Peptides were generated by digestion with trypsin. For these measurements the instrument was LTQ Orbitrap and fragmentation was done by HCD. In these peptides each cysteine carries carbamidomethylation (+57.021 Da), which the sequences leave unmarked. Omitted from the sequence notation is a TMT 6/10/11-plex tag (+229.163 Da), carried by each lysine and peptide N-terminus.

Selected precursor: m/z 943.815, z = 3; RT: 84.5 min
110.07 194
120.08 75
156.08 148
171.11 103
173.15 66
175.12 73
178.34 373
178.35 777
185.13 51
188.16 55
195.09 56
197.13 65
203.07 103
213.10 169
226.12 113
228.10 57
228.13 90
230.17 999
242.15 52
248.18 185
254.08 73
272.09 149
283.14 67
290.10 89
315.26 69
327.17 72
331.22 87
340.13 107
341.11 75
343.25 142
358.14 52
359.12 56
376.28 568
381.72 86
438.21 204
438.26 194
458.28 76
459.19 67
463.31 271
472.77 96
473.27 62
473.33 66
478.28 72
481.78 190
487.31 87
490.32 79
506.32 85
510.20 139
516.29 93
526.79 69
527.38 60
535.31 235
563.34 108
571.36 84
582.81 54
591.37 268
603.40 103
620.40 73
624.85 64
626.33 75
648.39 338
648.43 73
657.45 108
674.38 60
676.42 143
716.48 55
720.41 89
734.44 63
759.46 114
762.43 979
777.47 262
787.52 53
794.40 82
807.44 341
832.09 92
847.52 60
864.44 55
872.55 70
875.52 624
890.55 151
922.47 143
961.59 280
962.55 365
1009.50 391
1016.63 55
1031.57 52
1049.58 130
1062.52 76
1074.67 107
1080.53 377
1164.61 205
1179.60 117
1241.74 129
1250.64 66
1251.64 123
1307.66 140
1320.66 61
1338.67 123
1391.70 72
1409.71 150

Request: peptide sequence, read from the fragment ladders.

Since the precursor at m/z 943.815 has charge 3+, its neutral mass is 2828.423 Da.

y series from the C-terminal end, starting value H2O + H+ (19.018):
y1 376.28: +357.26 = K(+229.16)
y2 463.31: +87.03 = S
y3 591.37: +128.06 = Q
y4 720.41: +129.04 = E
y5 807.44: +87.03 = S
y6 922.47: +115.03 = D
y7 1009.50: +87.03 = S
y8 1080.53: +71.03 = A
y9 1179.60: +99.07 = V
y10 1250.64: +71.04 = A
y11 1307.66: +57.02 = G
Delta (MH+ - last y): 1521.77 = a gap that this step does not resolve

The b ions, taken from the N-terminus, build up from a proton (1.007):
b1 331.22: +330.21 = T with the terminal +229.16
b2 478.28: +147.06 = F
b3 535.31: +57.03 = G
b4 648.39: +113.08 = L/I
b5 762.43: +114.04 = N
b6 875.52: +113.09 = L/I
b7 962.55: +87.03 = S
b8 1049.58: +87.03 = S
b9 1164.61: +115.03 = D
b10 1251.64: +87.03 = S
b11 1338.67: +87.03 = S
b12 1409.71: +71.04 = A

The complement of y 1307.66 lies 113.07 from b 1409.71: L/I

It matches TFGLNLSSDSSALGAVASDSEQSK, which is 2828.445 Da by calculation. The ladders do not distinguish L from I.

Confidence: 0.90
What each peak is: 230.17: cleaved tag, 762.43: b5, 875.52: b6, 376.28: y1, 1009.50: y7, 1080.53: y8, 962.55: b7, 807.44: y5, 648.39: b4, 463.31: y2, 591.37: y3, 535.31: b3, 1164.61: b9, 1409.71: b12, 272.09: int(SSD-H2O), 922.47: y6, 1307.66: y11, 1049.58: b8, 1338.67: b11, 1251.64: b10, 1179.60: y9, 203.07: int(SD), 171.11: int(GL), 228.13: int(LN), 290.10: int(SSD), 720.41: y4, 331.22: b1, 1062.52: y8-H2O, 120.08: F immonium, 620.40: a4, 478.28: b2, 1391.70: b12-H2O, 1250.64: y10, 734.44: a5, 1320.66: b11-H2O, 847.52: a6, 1031.57: b8-H2O, 242.15: int(ALG), 185.13: int(AL)